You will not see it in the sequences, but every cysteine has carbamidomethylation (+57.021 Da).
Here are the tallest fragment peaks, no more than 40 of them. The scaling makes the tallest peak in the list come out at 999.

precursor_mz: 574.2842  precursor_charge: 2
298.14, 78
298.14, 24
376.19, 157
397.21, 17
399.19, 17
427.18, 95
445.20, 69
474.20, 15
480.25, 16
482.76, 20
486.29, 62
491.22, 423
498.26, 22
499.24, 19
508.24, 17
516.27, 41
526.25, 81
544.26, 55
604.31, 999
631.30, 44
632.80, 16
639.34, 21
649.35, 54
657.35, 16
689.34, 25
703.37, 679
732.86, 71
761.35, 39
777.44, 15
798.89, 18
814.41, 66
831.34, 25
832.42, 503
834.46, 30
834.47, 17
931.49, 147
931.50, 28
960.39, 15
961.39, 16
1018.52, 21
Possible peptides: {"ESVEVIDGSGR": "near certain"}
Molecular formula: C46H78N14O20 | Calculated mass: 1146.5517 Da | Error: +1.9 ppm | Share of listed intensity explained: 85% | Bonds covered: 7 of 10 | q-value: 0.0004 | Species: Chryseobacterium nematophagum | Precursor neutral mass: 1146.554 Da | Residues whose order the peaks leave open: G8-R11
Peaks accounted for:
ion	m/z
y6+	604.31
y7+	703.37
y8+	832.42
y5+	491.22
y4+	376.19
y9+	931.49
b4-H2O+	427.18
b5-H2O+	526.25
b3-H2O+	298.14
b4+	445.20
y8-H2O+	814.41
b5+	544.26
a5+	516.27
y10+	1018.52
b6-H2O+	639.34
b6+	657.35
y5-NH3+	474.20

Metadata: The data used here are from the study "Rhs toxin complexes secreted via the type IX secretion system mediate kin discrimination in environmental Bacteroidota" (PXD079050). Sampled organism(s): Chryseobacterium nematophagum. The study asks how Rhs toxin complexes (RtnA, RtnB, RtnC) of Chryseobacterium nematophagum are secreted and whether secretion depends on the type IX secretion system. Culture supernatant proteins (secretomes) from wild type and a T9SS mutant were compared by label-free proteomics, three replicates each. Sample details: material: culture supernatant (secreted proteins); genotype: wild type; time: overnight culture; extract: TCA precipitation. Proteolytic enzyme: trypsin. The experiment used timsTOF HT as its mass spectrometer.